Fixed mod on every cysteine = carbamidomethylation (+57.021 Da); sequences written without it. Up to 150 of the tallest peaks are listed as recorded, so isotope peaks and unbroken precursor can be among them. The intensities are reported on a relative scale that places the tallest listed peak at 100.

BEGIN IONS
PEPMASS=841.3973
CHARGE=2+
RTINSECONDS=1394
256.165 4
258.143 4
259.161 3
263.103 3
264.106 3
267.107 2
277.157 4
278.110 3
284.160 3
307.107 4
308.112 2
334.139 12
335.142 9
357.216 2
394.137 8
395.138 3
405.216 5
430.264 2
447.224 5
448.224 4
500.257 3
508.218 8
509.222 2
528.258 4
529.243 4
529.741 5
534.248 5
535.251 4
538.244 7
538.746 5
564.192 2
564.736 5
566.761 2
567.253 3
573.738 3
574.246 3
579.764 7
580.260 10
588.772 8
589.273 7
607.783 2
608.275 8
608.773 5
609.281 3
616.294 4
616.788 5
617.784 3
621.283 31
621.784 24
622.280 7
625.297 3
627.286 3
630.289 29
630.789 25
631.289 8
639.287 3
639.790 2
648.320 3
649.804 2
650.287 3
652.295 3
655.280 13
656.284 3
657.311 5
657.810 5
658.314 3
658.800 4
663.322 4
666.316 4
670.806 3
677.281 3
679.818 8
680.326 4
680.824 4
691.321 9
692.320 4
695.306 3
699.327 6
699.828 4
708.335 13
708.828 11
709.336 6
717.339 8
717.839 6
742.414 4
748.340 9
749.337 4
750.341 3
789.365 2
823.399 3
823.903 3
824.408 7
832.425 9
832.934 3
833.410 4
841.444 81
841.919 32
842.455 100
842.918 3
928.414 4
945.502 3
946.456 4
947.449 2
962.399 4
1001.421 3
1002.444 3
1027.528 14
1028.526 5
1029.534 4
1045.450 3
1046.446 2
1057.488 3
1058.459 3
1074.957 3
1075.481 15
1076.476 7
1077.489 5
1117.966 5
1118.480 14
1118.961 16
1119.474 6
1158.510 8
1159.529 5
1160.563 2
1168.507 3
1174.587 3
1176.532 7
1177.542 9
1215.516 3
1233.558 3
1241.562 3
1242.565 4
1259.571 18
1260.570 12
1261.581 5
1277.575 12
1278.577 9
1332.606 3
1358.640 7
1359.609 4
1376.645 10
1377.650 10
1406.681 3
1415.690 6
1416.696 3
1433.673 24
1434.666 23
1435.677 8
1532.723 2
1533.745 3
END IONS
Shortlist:
1. IYNHYGPTETTVGVM (prob. 99%)
PTMs: none
Chemical formula: C75H112N18O24S
Explained intensity: 40%
Bonds covered: 11 of 14
Protein's organism: Myxococcus xanthus
Measured neutral mass: 1680.780 Da
Order taken from the database: I1-Y2, N3-H4, P7-T8
Peak assignments:
256.165	int VGV
258.143	int TVG
277.157	b(2)
405.216	y(4)
528.258	b(4)
529.243	b(9)-H2O(2+)
529.741	b(9)-NH3(2+)
538.244	b(9)(2+)
538.746	b(9)(2+) iso1
579.764	b(10)-H2O(2+)
580.260	b(10)-NH3(2+)
588.772	b(10)(2+)
589.273	b(10)(2+) iso1
630.289	b(11)-H2O(2+)
630.789	b(11)-H2O(2+) iso1
631.289	b(11)-H2O(2+) iso2
639.287	b(11)(2+)
639.790	b(11)(2+) iso1
663.322	a(5)
679.818	b(12)-H2O(2+)
680.326	b(12)-H2O(2+) iso1
680.824	b(12)-H2O(2+) iso2
691.321	b(5)
692.320	b(5) iso1
708.335	b(13)-H2O(2+)
708.828	b(13)-NH3(2+)
709.336	b(13)-NH3(2+) iso1
717.339	b(13)(2+)
717.839	b(13)(2+) iso1
748.340	b(6)
749.337	b(6) iso1
750.341	b(6) iso2
928.414	b(8)-H2O
946.456	b(8)
1057.488	b(9)-H2O
1058.459	b(9)-NH3
1075.481	b(9)
1076.476	b(9) iso1
1158.510	b(10)-H2O
1176.532	b(10)
1177.542	b(10) iso1
1259.571	b(11)-H2O
1260.570	b(11)-H2O iso1
1261.581	b(11)-H2O iso2
1277.575	b(11)
1278.577	b(11) iso1
1358.640	b(12)-H2O
1359.609	b(12)-NH3
1376.645	b(12)
1377.650	b(12) iso1
1433.673	b(13)
1434.666	b(13) iso1
1435.677	b(13) iso2
1532.723	b(14)

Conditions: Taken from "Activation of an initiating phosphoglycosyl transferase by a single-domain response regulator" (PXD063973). The sample material stems from Myxococcus xanthus DK 1622. Sample details: strain: DK1622 background; material: cells. Proteolysis: trypsin. Fragmentation was carried out by HCD, with Orbitrap Exploris 480 as the instrument.